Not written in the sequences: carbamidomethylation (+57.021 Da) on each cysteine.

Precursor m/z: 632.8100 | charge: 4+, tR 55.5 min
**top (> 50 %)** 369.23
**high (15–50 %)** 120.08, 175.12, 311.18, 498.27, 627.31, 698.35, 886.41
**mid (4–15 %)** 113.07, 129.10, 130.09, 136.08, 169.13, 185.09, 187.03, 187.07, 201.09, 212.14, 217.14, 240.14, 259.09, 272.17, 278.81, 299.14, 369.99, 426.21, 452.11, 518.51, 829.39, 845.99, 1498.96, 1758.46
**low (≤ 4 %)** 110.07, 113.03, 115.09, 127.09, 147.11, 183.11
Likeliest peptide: DPGRPFESSGEVSALLGMAEEPPR (90%)
Protein: Dynein axonemal assembly factor 8 (DNAAF8, Q8IYS4)
Species: Homo sapiens
Observed mass: 2527.211 Da
Assignments: 120.08 -> imm F, 175.12 -> y1, 185.09 -> a2, 187.07 -> internal-GE, 201.09 -> internal-AE, 259.09 -> internal-EE, 272.17 -> y2, 311.18 -> internal-PGR, 369.23 -> y3, 426.21 -> b4, 498.27 -> y4, 627.31 -> y5, 698.35 -> y6, 829.39 -> y7, 886.41 -> b8

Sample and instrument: Origin (species): Homo sapiens. The digest was prepared with trypsin. Precursor fragmentation: HCD.